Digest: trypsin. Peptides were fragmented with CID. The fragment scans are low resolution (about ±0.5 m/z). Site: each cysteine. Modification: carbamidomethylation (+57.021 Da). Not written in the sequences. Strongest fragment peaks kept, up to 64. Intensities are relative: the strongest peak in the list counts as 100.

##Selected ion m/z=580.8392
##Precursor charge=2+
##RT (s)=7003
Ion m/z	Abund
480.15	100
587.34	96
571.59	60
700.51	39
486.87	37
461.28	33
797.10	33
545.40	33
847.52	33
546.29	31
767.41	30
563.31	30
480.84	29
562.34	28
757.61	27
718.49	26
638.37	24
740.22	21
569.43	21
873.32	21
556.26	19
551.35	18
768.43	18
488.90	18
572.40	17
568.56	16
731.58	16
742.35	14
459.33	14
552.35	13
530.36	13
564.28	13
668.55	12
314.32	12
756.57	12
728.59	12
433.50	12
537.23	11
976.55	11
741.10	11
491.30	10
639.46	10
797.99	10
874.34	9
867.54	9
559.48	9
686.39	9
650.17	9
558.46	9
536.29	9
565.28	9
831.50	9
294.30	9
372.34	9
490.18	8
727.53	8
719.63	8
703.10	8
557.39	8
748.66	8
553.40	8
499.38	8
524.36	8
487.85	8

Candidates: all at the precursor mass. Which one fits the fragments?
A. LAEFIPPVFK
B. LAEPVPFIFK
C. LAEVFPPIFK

Choice A, LAEFIPPVFK.

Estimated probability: 99%
Peak annotations: 294.30 y2 or y5++, 314.32 b3, 461.28 b4, 488.90 y8++, 490.18 y4, 524.36 y9++, 556.26 b5-H2O, 557.39 b5-H2O 13C, 571.59 p-H2O++, 587.34 y5, 700.51 y6, 847.52 y7, 867.54 b8, 976.55 y8